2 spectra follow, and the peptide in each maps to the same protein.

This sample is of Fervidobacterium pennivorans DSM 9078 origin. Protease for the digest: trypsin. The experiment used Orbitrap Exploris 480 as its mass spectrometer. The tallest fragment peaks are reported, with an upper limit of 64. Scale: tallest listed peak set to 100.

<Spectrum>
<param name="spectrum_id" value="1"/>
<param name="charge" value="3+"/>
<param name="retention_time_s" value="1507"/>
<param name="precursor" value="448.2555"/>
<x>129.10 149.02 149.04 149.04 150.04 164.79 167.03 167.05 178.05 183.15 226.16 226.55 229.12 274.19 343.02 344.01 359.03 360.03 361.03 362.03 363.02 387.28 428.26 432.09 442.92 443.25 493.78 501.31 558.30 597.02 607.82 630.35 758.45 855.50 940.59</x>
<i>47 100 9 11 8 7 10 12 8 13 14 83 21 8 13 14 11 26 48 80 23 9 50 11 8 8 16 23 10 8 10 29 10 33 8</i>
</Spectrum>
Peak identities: 274.19 [y2 +VR], 501.31 [y4 +NI], 630.35 [y5 +E], 758.45 [y6 +K], 855.50 [y7 +P], 428.26 [y7^2], 493.78 [y8^2 +M], 558.30 [y9^2 +E], 607.82 [y10^2 +V]
Rank 1: KVEMPKENIVR
Confidence: confident
Alternatives: -

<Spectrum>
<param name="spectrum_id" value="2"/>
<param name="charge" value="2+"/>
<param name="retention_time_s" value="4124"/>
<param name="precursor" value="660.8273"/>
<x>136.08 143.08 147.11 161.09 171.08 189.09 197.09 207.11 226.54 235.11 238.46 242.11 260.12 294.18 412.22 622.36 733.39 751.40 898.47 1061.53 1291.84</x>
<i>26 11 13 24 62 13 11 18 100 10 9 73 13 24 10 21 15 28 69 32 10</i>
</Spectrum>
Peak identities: 147.11 [y1 +K], 294.18 [y2 +F], 622.36 [y6], 751.40 [y7 +E], 898.47 [y8 +F], 1061.53 [y9 +Y], 189.09 [b2 +ST], 260.12 [b3 +A], 733.39 [y7-18], 171.08 [b2-18], 242.11 [b3-18], 161.09 [a2], 207.11 [int AY-28], 235.11 [int AY], 136.08 [imm Y]
Rank 1: STAYFEGTGIFK
Confidence: confident
Alternatives: -

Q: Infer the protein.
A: CBM20 domain-containing protein (Ferpe_1782, H9UE92).

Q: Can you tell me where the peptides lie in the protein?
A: KVEMPKENIVR (251-261), STAYFEGTGIFK (277-288).

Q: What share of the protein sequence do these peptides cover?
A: They cover 23 of 664 residues (3%).